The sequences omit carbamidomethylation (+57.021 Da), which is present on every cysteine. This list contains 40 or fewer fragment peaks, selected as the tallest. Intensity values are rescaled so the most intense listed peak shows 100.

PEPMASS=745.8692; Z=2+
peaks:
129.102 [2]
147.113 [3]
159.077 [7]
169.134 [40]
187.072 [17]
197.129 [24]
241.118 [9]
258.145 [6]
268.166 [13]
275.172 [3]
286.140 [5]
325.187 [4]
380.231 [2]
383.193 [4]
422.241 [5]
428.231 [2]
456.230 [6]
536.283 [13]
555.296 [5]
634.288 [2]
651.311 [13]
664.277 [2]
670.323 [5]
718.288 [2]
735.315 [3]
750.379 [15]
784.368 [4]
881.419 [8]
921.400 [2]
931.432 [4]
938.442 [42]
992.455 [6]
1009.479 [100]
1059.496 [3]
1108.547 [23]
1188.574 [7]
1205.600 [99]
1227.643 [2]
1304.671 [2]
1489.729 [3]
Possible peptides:
- N(+0.98)AVPVAGMVDNFQK 98%
Modifications: deamidation on N1
Chemical formula: C65H103N17O21S
Mass error: +0.2 ppm
Explained intensity: 91%
Bonds covered: 12 of 13
Source protein: ATP synthase subunit d, mitochondrial (LOC113498054, A0A7E5W0A6)
Precursor neutral mass: 1489.724 Da
Stretches of unproven order: N1-A2
Peak identities: y1-18 129.102 | y1 147.113 | a2 159.077 | internal-VP-28 169.134 | b2 187.072 | internal-VP 197.129 | a3 258.145 | internal-AVP 268.166 | y2 275.172 | b3 286.140 | internal-PVAG 325.187 | b4 383.193 | y3 422.241 | internal-PVAGM 456.230 | y4 536.283 | internal-PVAGMV 555.296 | y5-17 634.288 | y5 651.311 | y6 750.379 | y7 881.419 | y8 938.442 | y9-17 992.455 | y9 1009.479 | y10 1108.547 | y11-17 1188.574 | y11 1205.600 | y12 1304.671

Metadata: Species listed for the study: Spodoptera frugiperda and Trichoplusia ni. Recorded for this sample: strain: High Five; material: cells; extract: tryptic peptides, high pH reversed-phase prefractionated; method: MaxQuant Andromeda peak list, HCD FTMS. The peptides result from digestion with trypsin. Note that fragments of known charge are reported as if singly charged.